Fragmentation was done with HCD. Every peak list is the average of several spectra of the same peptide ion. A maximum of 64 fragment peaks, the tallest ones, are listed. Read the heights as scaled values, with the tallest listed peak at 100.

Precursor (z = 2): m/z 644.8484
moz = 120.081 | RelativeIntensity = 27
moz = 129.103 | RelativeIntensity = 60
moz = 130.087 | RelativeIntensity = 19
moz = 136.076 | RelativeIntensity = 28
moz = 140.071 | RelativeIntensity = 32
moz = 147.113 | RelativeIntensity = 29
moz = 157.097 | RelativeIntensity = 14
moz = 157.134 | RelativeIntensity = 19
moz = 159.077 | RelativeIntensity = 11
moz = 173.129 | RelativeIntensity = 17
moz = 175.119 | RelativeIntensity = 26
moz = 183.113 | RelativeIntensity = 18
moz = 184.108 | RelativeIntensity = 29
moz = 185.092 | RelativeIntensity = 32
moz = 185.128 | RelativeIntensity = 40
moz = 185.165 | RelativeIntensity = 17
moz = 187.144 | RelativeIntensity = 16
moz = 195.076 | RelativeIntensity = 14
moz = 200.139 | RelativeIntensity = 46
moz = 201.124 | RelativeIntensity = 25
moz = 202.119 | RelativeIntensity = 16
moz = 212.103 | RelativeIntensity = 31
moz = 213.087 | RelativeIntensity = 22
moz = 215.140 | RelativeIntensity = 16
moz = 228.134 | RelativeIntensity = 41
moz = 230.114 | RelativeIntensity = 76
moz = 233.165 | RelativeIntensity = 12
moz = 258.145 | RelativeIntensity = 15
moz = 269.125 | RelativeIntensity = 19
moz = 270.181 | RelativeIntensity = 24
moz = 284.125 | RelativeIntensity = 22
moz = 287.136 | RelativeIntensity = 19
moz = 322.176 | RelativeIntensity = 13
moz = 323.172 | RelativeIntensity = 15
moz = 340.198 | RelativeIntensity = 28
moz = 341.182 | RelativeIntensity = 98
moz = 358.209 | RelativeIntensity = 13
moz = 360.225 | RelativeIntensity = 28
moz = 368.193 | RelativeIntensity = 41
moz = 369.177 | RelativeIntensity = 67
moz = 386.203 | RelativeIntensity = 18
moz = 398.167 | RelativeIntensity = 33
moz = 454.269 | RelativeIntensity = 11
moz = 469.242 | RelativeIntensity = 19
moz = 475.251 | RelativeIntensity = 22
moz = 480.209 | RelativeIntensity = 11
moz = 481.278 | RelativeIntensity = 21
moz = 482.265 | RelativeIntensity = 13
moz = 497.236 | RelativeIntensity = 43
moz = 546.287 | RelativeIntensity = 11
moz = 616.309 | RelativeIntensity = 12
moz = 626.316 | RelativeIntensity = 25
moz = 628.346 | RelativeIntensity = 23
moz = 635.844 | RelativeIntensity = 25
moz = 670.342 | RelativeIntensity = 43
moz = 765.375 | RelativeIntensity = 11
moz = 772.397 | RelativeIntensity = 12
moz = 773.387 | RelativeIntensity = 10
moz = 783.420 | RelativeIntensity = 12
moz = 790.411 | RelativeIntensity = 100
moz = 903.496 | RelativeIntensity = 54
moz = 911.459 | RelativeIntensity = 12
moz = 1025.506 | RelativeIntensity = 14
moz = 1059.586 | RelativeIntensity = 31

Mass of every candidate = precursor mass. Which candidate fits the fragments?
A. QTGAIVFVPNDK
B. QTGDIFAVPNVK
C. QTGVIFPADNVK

It is C, QTGVIFPADNVK.

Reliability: high, 99%
Fragment assignments:
147.11,y1
360.23,y3
475.25,y4
546.29,y5
322.18,y6²⁺
790.41,y7
903.50,y8
1059.59,y10
230.11,b2
287.14,b3
386.20,b4
129.10,y1-H2O
130.09,y1-NH3
626.32,y6-NH3
772.40,y7-H2O
773.39,y7-NH3
212.10,b2-H2O
213.09,b2-NH3
269.13,b3-H2O
368.19,b4-H2O
369.18,b4-NH3
481.28,b5-H2O
482.27,b5-NH3
628.35,b6-H2O
911.46,b9-H2O
1025.51,b10-H2O
202.12,a2
358.21,a4
635.84,precursor-H2O²⁺
157.10,internal GV
159.08,internal TG
258.15,internal TGV
270.18,internal GVI
284.13,internal PAD
398.17,internal PADN
497.24,internal PADNV
120.08,immonium F